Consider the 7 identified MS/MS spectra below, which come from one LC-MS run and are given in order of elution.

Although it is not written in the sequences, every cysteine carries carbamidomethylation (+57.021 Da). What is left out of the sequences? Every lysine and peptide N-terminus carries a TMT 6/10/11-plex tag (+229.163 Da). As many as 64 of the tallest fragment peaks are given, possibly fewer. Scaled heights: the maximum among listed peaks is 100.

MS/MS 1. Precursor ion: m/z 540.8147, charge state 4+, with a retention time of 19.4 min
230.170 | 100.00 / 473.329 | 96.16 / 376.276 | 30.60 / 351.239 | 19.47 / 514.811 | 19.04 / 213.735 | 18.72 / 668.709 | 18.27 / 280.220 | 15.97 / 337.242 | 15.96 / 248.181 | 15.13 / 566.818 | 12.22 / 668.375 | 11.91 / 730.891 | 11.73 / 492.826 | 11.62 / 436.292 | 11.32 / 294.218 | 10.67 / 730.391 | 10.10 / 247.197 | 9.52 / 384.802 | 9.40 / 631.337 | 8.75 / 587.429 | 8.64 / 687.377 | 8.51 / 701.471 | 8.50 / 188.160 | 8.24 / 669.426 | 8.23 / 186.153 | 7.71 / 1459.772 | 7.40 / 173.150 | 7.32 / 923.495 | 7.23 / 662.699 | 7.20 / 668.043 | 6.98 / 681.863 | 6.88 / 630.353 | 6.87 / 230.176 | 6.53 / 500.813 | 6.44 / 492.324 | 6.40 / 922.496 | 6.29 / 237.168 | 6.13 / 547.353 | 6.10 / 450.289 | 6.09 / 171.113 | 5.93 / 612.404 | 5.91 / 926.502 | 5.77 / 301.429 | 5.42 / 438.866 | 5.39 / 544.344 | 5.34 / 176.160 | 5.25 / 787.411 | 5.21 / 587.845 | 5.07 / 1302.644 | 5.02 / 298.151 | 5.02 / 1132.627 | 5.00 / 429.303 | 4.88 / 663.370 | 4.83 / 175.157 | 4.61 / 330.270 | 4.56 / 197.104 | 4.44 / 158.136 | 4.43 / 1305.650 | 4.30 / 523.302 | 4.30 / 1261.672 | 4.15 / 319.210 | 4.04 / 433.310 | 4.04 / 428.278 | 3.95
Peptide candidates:
* KNPTESSGNTGRPK	very high, 99%
Source protein: Metabotropic glycine receptor (Gpr158, Q8C419)
Protein's organism: Mus musculus
Fragment assignments:
230.170 | 100.00 (intact tag) / 473.329 | 96.16 (y2) / 376.276 | 30.60 (y1) / 351.239 | 19.47 (b2 2+) / 514.811 | 19.04 (b5 2+) / 213.735 | 18.72 (?) / 668.709 | 18.27 (?) / 280.220 | 15.97 (?) / 337.242 | 15.96 (?) / 248.181 | 15.13 (?) / 566.818 | 12.22 (y9 2+) / 668.375 | 11.91 (?) / 730.891 | 11.73 (y12 2+ M+1) / 492.826 | 11.62 (?) / 436.292 | 11.32 (?) / 294.218 | 10.67 (b1 2+) / 730.391 | 10.10 (y12 2+) / 247.197 | 9.52 (?) / 384.802 | 9.40 (?) / 631.337 | 8.75 (y10 2+) / 587.429 | 8.64 (b1) / 687.377 | 8.51 (b9 2+) / 701.471 | 8.50 (b2) / 188.160 | 8.24 (?) / 669.426 | 8.23 (y4-NH3) / 186.153 | 7.71 (?) / 1459.772 | 7.40 (y12) / 173.150 | 7.32 (?) / 923.495 | 7.23 (?) / 662.699 | 7.20 (?) / 668.043 | 6.98 (?) / 681.863 | 6.88 (y11 2+) / 630.353 | 6.87 (b8 2+) / 230.176 | 6.53 (?) / 500.813 | 6.44 (?) / 492.324 | 6.40 (?) / 922.496 | 6.29 (?) / 237.168 | 6.13 (y2 2+) / 547.353 | 6.10 (?) / 450.289 | 6.09 (b4 2+) / 171.113 | 5.93 (?) / 612.404 | 5.91 (y3-NH3) / 926.502 | 5.77 (?) / 301.429 | 5.42 (?) / 438.866 | 5.39 (?) / 544.344 | 5.34 (?) / 176.160 | 5.25 (?) / 787.411 | 5.21 (y13 2+) / 587.845 | 5.07 (?) / 1302.644 | 5.02 (?) / 298.151 | 5.02 (?) / 1132.627 | 5.00 (y9) / 429.303 | 4.88 (?) / 663.370 | 4.83 (?) / 175.157 | 4.61 (?) / 330.270 | 4.56 (?) / 197.104 | 4.44 (?) / 158.136 | 4.43 (?) / 1305.650 | 4.30 (?) / 523.302 | 4.30 (y8 2+) / 1261.672 | 4.15 (y10) / 319.210 | 4.04 (?) / 433.310 | 4.04 (?) / 428.278 | 3.95 (?)

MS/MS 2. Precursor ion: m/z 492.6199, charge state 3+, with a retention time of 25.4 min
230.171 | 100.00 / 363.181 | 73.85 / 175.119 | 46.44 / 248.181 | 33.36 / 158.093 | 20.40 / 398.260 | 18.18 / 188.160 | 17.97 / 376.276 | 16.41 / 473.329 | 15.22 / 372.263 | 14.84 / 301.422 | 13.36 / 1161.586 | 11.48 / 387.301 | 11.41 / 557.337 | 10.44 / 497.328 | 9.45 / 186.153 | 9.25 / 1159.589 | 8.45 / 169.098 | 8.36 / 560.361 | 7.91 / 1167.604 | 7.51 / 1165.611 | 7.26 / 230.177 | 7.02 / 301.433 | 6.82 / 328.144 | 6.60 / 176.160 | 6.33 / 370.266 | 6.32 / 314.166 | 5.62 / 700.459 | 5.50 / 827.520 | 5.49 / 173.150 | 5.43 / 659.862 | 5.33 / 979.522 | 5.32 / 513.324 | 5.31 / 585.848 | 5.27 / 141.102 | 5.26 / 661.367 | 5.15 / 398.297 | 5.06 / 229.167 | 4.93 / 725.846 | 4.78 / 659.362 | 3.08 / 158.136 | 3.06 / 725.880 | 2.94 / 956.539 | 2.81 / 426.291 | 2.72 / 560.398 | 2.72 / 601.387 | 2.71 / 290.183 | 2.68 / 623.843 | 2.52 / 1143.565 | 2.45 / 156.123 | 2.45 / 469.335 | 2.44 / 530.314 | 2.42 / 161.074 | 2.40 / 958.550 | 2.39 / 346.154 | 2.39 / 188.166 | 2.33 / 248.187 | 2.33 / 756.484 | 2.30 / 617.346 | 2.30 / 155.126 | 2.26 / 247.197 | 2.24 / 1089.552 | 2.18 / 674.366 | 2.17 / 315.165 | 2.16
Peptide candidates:
* PAVSKGDGMR	very high, 99%
Fragment assignments:
230.171 | 100.00 (intact tag) / 363.181 | 73.85 (y3) / 175.119 | 46.44 (y1) / 248.181 | 33.36 (?) / 158.093 | 20.40 (y1-NH3) / 398.260 | 18.18 (b2) / 188.160 | 17.97 (?) / 376.276 | 16.41 (?) / 473.329 | 15.22 (?) / 372.263 | 14.84 (?) / 301.422 | 13.36 (?) / 1161.586 | 11.48 (?) / 387.301 | 11.41 (?) / 557.337 | 10.44 (b7 2+) / 497.328 | 9.45 (b3) / 186.153 | 9.25 (?) / 1159.589 | 8.45 (?) / 169.098 | 8.36 (?) / 560.361 | 7.91 (?) / 1167.604 | 7.51 (?) / 1165.611 | 7.26 (?) / 230.177 | 7.02 (?) / 301.433 | 6.82 (?) / 328.144 | 6.60 (?) / 176.160 | 6.33 (?) / 370.266 | 6.32 (a2) / 314.166 | 5.62 (?) / 700.459 | 5.50 (?) / 827.520 | 5.49 (?) / 173.150 | 5.43 (?) / 659.862 | 5.33 (?) / 979.522 | 5.32 (y7) / 513.324 | 5.31 (?) / 585.848 | 5.27 (b8 2+) / 141.102 | 5.26 (?) / 661.367 | 5.15 (?) / 398.297 | 5.06 (?) / 229.167 | 4.93 (?) / 725.846 | 4.78 (?) / 659.362 | 3.08 (?) / 158.136 | 3.06 (?) / 725.880 | 2.94 (?) / 956.539 | 2.81 (?) / 426.291 | 2.72 (?) / 560.398 | 2.72 (?) / 601.387 | 2.71 (int(VSKG)) / 290.183 | 2.68 (?) / 623.843 | 2.52 (?) / 1143.565 | 2.45 (?) / 156.123 | 2.45 (?) / 469.335 | 2.44 (a3) / 530.314 | 2.42 (int(KGD)) / 161.074 | 2.40 (?) / 958.550 | 2.39 (?) / 346.154 | 2.39 (y3-NH3) / 188.166 | 2.33 (?) / 248.187 | 2.33 (?) / 756.484 | 2.30 (?) / 617.346 | 2.30 (int(SKGD)) / 155.126 | 2.26 (?) / 247.197 | 2.24 (?) / 1089.552 | 2.18 (?) / 674.366 | 2.17 (?) / 315.165 | 2.16 (?)

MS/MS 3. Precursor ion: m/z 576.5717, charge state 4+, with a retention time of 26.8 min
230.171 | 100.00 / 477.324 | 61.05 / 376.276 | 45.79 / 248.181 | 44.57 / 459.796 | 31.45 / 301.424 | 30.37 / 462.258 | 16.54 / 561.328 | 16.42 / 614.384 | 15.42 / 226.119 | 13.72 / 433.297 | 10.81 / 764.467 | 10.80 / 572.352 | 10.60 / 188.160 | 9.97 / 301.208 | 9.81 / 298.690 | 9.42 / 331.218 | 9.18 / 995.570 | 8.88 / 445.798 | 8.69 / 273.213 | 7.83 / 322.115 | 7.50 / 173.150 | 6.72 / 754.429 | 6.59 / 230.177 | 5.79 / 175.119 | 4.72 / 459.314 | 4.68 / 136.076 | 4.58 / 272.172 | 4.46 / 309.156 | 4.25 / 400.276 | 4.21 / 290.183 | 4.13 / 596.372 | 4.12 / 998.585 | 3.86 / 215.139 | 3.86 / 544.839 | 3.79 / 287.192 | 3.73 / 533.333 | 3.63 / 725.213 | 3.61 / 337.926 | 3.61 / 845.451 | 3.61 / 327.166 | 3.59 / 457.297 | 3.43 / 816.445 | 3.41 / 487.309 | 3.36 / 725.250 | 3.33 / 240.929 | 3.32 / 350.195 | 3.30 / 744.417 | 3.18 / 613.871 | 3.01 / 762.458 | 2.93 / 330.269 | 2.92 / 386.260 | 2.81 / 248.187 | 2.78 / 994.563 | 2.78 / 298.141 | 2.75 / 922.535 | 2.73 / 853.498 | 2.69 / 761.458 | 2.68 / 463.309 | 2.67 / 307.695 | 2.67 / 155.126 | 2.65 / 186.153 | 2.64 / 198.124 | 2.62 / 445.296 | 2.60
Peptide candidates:
* TMVKPQTENSDHTK	very high, 99%
Source protein: BTB/POZ domain-containing protein 8 (Btbd8, D3YUB6)
Protein's organism: Mus musculus
Fragment assignments:
230.171 | 100.00 (intact tag) / 477.324 | 61.05 (y2) / 376.276 | 45.79 (y1) / 248.181 | 44.57 (?) / 459.796 | 31.45 (b4 2+) / 301.424 | 30.37 (?) / 462.258 | 16.54 (b2) / 561.328 | 16.42 (b3) / 614.384 | 15.42 (y3) / 226.119 | 13.72 (?) / 433.297 | 10.81 (?) / 764.467 | 10.80 (?) / 572.352 | 10.60 (b6 2+) / 188.160 | 9.97 (?) / 301.208 | 9.81 (?) / 298.690 | 9.42 (y3-H2O 2+) / 331.218 | 9.18 (b1) / 995.570 | 8.88 (?) / 445.798 | 8.69 (?) / 273.213 | 7.83 (?) / 322.115 | 7.50 (?) / 173.150 | 6.72 (?) / 754.429 | 6.59 (?) / 230.177 | 5.79 (?) / 175.119 | 4.72 (?) / 459.314 | 4.68 (y2-H2O) / 136.076 | 4.58 (?) / 272.172 | 4.46 (?) / 309.156 | 4.25 (int(PQT-H2O)) / 400.276 | 4.21 (?) / 290.183 | 4.13 (?) / 596.372 | 4.12 (y3-H2O) / 998.585 | 3.86 (?) / 215.139 | 3.86 (?) / 544.839 | 3.79 (?) / 287.192 | 3.73 (?) / 533.333 | 3.63 (a3) / 725.213 | 3.61 (?) / 337.926 | 3.61 (?) / 845.451 | 3.61 (b11 2+) / 327.166 | 3.59 (int(PQT)) / 457.297 | 3.43 (?) / 816.445 | 3.41 (y5) / 487.309 | 3.36 (?) / 725.250 | 3.33 (?) / 240.929 | 3.32 (?) / 350.195 | 3.30 (?) / 744.417 | 3.18 (b9 2+) / 613.871 | 3.01 (b7-H2O 2+) / 762.458 | 2.93 (?) / 330.269 | 2.92 (?) / 386.260 | 2.81 (?) / 248.187 | 2.78 (?) / 994.563 | 2.78 (?) / 298.141 | 2.75 (?) / 922.535 | 2.73 (?) / 853.498 | 2.69 (?) / 761.458 | 2.68 (?) / 463.309 | 2.67 (?) / 307.695 | 2.67 (y3 2+) / 155.126 | 2.65 (?) / 186.153 | 2.64 (?) / 198.124 | 2.62 (?) / 445.296 | 2.60 (?)

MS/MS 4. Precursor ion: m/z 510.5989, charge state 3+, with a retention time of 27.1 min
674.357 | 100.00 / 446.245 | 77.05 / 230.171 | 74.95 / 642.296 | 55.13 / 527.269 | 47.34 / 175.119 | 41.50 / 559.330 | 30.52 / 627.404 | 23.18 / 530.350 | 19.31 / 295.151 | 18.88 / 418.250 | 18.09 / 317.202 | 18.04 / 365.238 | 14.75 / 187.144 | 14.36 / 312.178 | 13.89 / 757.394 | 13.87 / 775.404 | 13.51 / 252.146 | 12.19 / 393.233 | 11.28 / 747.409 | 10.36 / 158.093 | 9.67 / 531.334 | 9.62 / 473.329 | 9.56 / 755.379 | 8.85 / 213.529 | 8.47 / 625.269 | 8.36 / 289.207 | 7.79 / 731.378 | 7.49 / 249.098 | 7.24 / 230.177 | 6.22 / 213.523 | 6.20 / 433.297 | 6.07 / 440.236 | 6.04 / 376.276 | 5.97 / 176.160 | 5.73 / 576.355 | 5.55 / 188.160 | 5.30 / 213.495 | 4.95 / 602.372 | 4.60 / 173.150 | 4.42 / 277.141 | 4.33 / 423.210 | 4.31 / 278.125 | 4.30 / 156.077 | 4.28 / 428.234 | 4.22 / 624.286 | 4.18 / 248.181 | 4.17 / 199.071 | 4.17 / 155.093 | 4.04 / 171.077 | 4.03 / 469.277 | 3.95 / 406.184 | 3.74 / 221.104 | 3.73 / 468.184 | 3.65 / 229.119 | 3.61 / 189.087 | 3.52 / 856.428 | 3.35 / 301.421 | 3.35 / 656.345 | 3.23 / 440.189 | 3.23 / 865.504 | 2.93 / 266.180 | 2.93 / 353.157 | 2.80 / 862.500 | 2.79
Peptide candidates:
* SELDTIDSQHR	very high, 99%
Fragment assignments:
674.357 | 100.00 (b4) / 446.245 | 77.05 (b2) / 230.171 | 74.95 (intact tag) / 642.296 | 55.13 (y5) / 527.269 | 47.34 (y4) / 175.119 | 41.50 (y1) / 559.330 | 30.52 (b3) / 627.404 | 23.18 (?) / 530.350 | 19.31 (?) / 295.151 | 18.88 (y2-NH3) / 418.250 | 18.09 (a2) / 317.202 | 18.04 (b1) / 365.238 | 14.75 (?) / 187.144 | 14.36 (?) / 312.178 | 13.89 (y2) / 757.394 | 13.87 (b5-H2O) / 775.404 | 13.51 (b5) / 252.146 | 12.19 (?) / 393.233 | 11.28 (?) / 747.409 | 10.36 (a5) / 158.093 | 9.67 (y1-NH3) / 531.334 | 9.62 (a3) / 473.329 | 9.56 (?) / 755.379 | 8.85 (y6) / 213.529 | 8.47 (?) / 625.269 | 8.36 (y5-NH3) / 289.207 | 7.79 (a1) / 731.378 | 7.49 (?) / 249.098 | 7.24 (?) / 230.177 | 6.22 (?) / 213.523 | 6.20 (?) / 433.297 | 6.07 (?) / 440.236 | 6.04 (y3) / 376.276 | 5.97 (?) / 176.160 | 5.73 (?) / 576.355 | 5.55 (?) / 188.160 | 5.30 (?) / 213.495 | 4.95 (?) / 602.372 | 4.60 (?) / 173.150 | 4.42 (?) / 277.141 | 4.33 (?) / 423.210 | 4.31 (y3-NH3) / 278.125 | 4.30 (?) / 156.077 | 4.28 (?) / 428.234 | 4.22 (b2-H2O) / 624.286 | 4.18 (y5-H2O) / 248.181 | 4.17 (?) / 199.071 | 4.17 (?) / 155.093 | 4.04 (?) / 171.077 | 4.03 (?) / 469.277 | 3.95 (?) / 406.184 | 3.74 (?) / 221.104 | 3.73 (?) / 468.184 | 3.65 (int(DSQH)) / 229.119 | 3.61 (int(LD)) / 189.087 | 3.52 (?) / 856.428 | 3.35 (y7) / 301.421 | 3.35 (?) / 656.345 | 3.23 (b4-H2O) / 440.189 | 3.23 (?) / 865.504 | 2.93 (?) / 266.180 | 2.93 (?) / 353.157 | 2.80 (int(SQH)) / 862.500 | 2.79 (?)

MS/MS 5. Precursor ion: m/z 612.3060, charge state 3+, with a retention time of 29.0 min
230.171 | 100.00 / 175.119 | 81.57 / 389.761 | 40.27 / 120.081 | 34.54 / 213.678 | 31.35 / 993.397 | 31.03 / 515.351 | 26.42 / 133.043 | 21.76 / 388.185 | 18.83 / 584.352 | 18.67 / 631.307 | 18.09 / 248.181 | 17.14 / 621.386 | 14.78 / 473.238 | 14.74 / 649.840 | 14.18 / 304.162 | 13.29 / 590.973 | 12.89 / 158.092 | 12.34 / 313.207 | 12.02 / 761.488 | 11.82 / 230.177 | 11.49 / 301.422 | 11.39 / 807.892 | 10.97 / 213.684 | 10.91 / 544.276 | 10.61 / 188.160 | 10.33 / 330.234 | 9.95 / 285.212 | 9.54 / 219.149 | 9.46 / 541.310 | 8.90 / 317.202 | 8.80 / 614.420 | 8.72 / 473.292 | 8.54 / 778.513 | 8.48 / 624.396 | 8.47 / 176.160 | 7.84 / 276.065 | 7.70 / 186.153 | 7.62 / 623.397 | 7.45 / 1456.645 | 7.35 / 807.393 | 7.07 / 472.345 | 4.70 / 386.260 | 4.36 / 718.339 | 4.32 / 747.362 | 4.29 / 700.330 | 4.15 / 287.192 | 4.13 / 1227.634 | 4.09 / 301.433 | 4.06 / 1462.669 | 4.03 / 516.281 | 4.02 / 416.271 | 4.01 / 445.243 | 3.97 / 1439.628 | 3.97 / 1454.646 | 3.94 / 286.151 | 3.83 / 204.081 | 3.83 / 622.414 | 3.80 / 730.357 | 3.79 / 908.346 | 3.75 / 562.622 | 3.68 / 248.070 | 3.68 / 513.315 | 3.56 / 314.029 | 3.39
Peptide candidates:
* M[+15.9949]CASSCDFVKR	high, 90%
Source protein: Lymphocyte antigen 6H (Ly6h, Q9WUC3)
Protein's organism: Mus musculus
Fragment assignments:
230.171 | 100.00 (intact tag) / 175.119 | 81.57 (y1) / 389.761 | 40.27 (y4 2+) / 120.081 | 34.54 (imm(F)) / 213.678 | 31.35 (?) / 993.397 | 31.03 (b7-CH4SO) / 515.351 | 26.42 (y2-NH3) / 133.043 | 21.76 (imm(C(cam))) / 388.185 | 18.83 (?) / 584.352 | 18.67 (?) / 631.307 | 18.09 (b4-CH4SO) / 248.181 | 17.14 (?) / 621.386 | 14.78 (?) / 473.238 | 14.74 (b2-CH4SO) / 649.840 | 14.18 (y9 2+) / 304.162 | 13.29 (?) / 590.973 | 12.89 (precursor-CH4SO 3+) / 158.092 | 12.34 (y1-NH3) / 313.207 | 12.02 (?) / 761.488 | 11.82 (y4-NH3) / 230.177 | 11.49 (?) / 301.422 | 11.39 (?) / 807.892 | 10.97 (?) / 213.684 | 10.91 (?) / 544.276 | 10.61 (b3-CH4SO) / 188.160 | 10.33 (?) / 330.234 | 9.95 (?) / 285.212 | 9.54 (?) / 219.149 | 9.46 (?) / 541.310 | 8.90 (?) / 317.202 | 8.80 (?) / 614.420 | 8.72 (y3-NH3) / 473.292 | 8.54 (?) / 778.513 | 8.48 (y4) / 624.396 | 8.47 (?) / 176.160 | 7.84 (?) / 276.065 | 7.70 (?) / 186.153 | 7.62 (?) / 623.397 | 7.45 (?) / 1456.645 | 7.35 (?) / 807.393 | 7.07 (?) / 472.345 | 4.70 (?) / 386.260 | 4.36 (?) / 718.339 | 4.32 (b5-CH4SO) / 747.362 | 4.29 (?) / 700.330 | 4.15 (?) / 287.192 | 4.13 (?) / 1227.634 | 4.09 (y8) / 301.433 | 4.06 (?) / 1462.669 | 4.03 (?) / 516.281 | 4.02 (?) / 416.271 | 4.01 (?) / 445.243 | 3.97 (?) / 1439.628 | 3.97 (?) / 1454.646 | 3.94 (?) / 286.151 | 3.83 (?) / 204.081 | 3.83 (?) / 622.414 | 3.80 (?) / 730.357 | 3.79 (?) / 908.346 | 3.75 (?) / 562.622 | 3.68 (?) / 248.070 | 3.68 (?) / 513.315 | 3.56 (?) / 314.029 | 3.39 (?)

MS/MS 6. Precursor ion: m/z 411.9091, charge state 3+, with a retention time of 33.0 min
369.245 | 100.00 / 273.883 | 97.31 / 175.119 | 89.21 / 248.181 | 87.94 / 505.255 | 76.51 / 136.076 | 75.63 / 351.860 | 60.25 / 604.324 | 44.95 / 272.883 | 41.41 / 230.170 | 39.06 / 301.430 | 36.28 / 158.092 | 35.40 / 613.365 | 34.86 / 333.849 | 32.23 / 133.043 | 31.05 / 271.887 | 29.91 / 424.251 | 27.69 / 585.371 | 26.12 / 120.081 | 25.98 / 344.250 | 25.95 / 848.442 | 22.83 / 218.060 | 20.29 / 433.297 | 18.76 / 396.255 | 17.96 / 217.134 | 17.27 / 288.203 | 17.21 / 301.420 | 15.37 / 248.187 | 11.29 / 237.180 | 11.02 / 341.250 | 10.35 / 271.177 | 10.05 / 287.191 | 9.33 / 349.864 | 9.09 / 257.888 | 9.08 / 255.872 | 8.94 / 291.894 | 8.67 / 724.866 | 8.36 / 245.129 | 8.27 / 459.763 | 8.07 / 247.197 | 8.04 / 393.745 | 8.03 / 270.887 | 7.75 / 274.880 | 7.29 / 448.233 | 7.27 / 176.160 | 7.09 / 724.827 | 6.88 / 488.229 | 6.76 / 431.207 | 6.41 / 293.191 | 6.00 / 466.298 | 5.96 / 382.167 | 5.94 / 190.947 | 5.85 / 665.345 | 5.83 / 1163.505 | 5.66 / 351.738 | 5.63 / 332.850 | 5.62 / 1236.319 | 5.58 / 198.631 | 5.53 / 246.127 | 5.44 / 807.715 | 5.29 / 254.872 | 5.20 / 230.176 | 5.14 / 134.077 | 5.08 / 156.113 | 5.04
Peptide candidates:
* RPFVGCLR	very high, 99%
Source protein: Contactin-associated protein 1 (Cntnap1, O54991)
Protein's organism: Mus musculus
Fragment assignments:
369.245 | 100.00 (?) / 273.883 | 97.31 (?) / 175.119 | 89.21 (y1) / 248.181 | 87.94 (?) / 505.255 | 76.51 (y4) / 136.076 | 75.63 (?) / 351.860 | 60.25 (?) / 604.324 | 44.95 (y5) / 272.883 | 41.41 (?) / 230.170 | 39.06 (intact tag) / 301.430 | 36.28 (?) / 158.092 | 35.40 (y1-NH3) / 613.365 | 34.86 (b3-NH3) / 333.849 | 32.23 (?) / 133.043 | 31.05 (imm(C(cam))) / 271.887 | 29.91 (?) / 424.251 | 27.69 (?) / 585.371 | 26.12 (?) / 120.081 | 25.98 (imm(F)) / 344.250 | 25.95 (?) / 848.442 | 22.83 (y7) / 218.060 | 20.29 (?) / 433.297 | 18.76 (?) / 396.255 | 17.96 (?) / 217.134 | 17.27 (?) / 288.203 | 17.21 (y2) / 301.420 | 15.37 (?) / 248.187 | 11.29 (?) / 237.180 | 11.02 (?) / 341.250 | 10.35 (?) / 271.177 | 10.05 (y2-NH3) / 287.191 | 9.33 (?) / 349.864 | 9.09 (?) / 257.888 | 9.08 (?) / 255.872 | 8.94 (?) / 291.894 | 8.67 (?) / 724.866 | 8.36 (?) / 245.129 | 8.27 (?) / 459.763 | 8.07 (?) / 247.197 | 8.04 (?) / 393.745 | 8.03 (b5 2+) / 270.887 | 7.75 (?) / 274.880 | 7.29 (?) / 448.233 | 7.27 (y3) / 176.160 | 7.09 (?) / 724.827 | 6.88 (?) / 488.229 | 6.76 (y4-NH3) / 431.207 | 6.41 (y3-NH3) / 293.191 | 6.00 (?) / 466.298 | 5.96 (b2-NH3) / 382.167 | 5.94 (?) / 190.947 | 5.85 (?) / 665.345 | 5.83 (?) / 1163.505 | 5.66 (?) / 351.738 | 5.63 (?) / 332.850 | 5.62 (?) / 1236.319 | 5.58 (?) / 198.631 | 5.53 (?) / 246.127 | 5.44 (?) / 807.715 | 5.29 (?) / 254.872 | 5.20 (?) / 230.176 | 5.14 (?) / 134.077 | 5.08 (?) / 156.113 | 5.04 (?)

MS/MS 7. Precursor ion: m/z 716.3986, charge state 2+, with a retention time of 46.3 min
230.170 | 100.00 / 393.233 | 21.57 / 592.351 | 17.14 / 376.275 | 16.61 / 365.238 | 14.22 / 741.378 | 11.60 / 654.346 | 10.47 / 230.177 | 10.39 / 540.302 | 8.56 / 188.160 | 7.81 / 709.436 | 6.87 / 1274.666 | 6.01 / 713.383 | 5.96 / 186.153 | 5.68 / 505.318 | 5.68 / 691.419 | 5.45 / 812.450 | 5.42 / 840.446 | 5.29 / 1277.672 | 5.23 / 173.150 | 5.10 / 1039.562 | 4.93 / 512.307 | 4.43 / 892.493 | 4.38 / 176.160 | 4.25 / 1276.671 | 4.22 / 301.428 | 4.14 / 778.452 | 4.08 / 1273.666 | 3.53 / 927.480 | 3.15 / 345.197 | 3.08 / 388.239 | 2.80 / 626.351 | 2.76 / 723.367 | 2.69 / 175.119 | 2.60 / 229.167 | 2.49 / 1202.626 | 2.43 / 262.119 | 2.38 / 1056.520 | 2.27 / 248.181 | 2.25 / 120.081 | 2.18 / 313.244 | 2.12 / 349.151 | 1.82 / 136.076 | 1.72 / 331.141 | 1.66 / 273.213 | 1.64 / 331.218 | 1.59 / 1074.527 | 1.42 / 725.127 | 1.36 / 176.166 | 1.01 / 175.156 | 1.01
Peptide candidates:
* YFNSVSEK	very high, 99%
Source protein: Laminin subunit alpha-1 (Lama1, P19137)
Protein's organism: Mus musculus
Fragment assignments:
230.170 | 100.00 (intact tag) / 393.233 | 21.57 (b1) / 592.351 | 17.14 (y3) / 376.275 | 16.61 (y1) / 365.238 | 14.22 (a1) / 741.378 | 11.60 (b4) / 654.346 | 10.47 (b3) / 230.177 | 10.39 (?) / 540.302 | 8.56 (b2) / 188.160 | 7.81 (?) / 709.436 | 6.87 (?) / 1274.666 | 6.01 (?) / 713.383 | 5.96 (a4) / 186.153 | 5.68 (?) / 505.318 | 5.68 (y2) / 691.419 | 5.45 (y4) / 812.450 | 5.42 (a5) / 840.446 | 5.29 (b5) / 1277.672 | 5.23 (?) / 173.150 | 5.10 (?) / 1039.562 | 4.93 (y7) / 512.307 | 4.43 (a2) / 892.493 | 4.38 (y6) / 176.160 | 4.25 (?) / 1276.671 | 4.22 (?) / 301.428 | 4.14 (?) / 778.452 | 4.08 (y5) / 1273.666 | 3.53 (?) / 927.480 | 3.15 (b6) / 345.197 | 3.08 (?) / 388.239 | 2.80 (?) / 626.351 | 2.76 (a3) / 723.367 | 2.69 (b4-H2O) / 175.119 | 2.60 (?) / 229.167 | 2.49 (?) / 1202.626 | 2.43 (?) / 262.119 | 2.38 (int(FN)) / 1056.520 | 2.27 (b7) / 248.181 | 2.25 (?) / 120.081 | 2.18 (imm(F)) / 313.244 | 2.12 (?) / 349.151 | 1.82 (int(FNS)) / 136.076 | 1.72 (imm(Y)) / 331.141 | 1.66 (int(FNS-H2O)) / 273.213 | 1.64 (?) / 331.218 | 1.59 (?) / 1074.527 | 1.42 (?) / 725.127 | 1.36 (?) / 176.166 | 1.01 (?) / 175.156 | 1.01 (?)

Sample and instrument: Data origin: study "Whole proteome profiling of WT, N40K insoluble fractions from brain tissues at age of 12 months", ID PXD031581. The sample comes from Mus musculus. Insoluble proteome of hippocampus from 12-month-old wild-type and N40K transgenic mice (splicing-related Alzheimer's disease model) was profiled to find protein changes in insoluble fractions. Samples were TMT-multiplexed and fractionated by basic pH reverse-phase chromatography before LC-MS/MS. Peptides were produced with trypsin as the protease. Fragmentation: HCD; instrument: Q Exactive HF.